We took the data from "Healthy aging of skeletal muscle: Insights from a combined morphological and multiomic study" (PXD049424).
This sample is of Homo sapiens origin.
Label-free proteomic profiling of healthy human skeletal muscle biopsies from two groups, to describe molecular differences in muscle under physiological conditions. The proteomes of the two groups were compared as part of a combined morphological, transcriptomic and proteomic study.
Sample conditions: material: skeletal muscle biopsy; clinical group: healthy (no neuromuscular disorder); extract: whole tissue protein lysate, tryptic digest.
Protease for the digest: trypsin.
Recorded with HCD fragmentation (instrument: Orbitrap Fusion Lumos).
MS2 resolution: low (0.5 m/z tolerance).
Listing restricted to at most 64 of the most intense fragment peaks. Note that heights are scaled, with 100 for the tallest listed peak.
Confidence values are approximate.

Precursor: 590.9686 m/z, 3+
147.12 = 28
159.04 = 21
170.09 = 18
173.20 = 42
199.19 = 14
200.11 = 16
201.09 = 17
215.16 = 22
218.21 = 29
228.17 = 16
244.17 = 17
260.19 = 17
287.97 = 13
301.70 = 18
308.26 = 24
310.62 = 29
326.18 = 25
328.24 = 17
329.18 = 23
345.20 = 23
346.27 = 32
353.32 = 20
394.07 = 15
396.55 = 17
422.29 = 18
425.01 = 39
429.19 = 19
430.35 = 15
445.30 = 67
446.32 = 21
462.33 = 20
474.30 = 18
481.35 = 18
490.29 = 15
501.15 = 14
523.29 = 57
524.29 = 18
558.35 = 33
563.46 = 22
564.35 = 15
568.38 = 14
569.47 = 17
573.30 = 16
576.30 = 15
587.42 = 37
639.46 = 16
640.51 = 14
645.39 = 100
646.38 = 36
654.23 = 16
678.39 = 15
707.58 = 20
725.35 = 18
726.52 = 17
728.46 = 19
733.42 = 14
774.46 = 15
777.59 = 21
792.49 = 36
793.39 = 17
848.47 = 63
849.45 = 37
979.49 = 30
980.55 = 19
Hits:
1. GIHNTPLDMM(ox)SIVQAK (almost certain)
Monoisotopic mass: 1769.8804 Da
Matched intensity: 55%
Bonds covered: 13 of 15
Protein: Nebulin (NEB, P20929)
Taxon: Homo sapiens
Residues whose order the peaks leave open: G1-H3
Marked peaks:
y1 147.12
y2 218.21
y3 346.27
y4 445.30
y5 558.35
y6 645.39
y7 792.49
y8(2+) 462.33
y10(2+) 576.30
b3 308.26
b4 422.29
b5 523.29
b7 733.42
b8 848.47
b8(2+) 425.01
b9 979.49
b9(2+) 490.29
b14(2+) 777.59
y3-H2O 328.24
y3-NH3 329.18
y7-H2O 774.46
y4 isotope 446.32
b5 isotope 524.29
y6 isotope 646.38
y7 isotope 793.39
b8 isotope 849.45
b9 isotope 980.55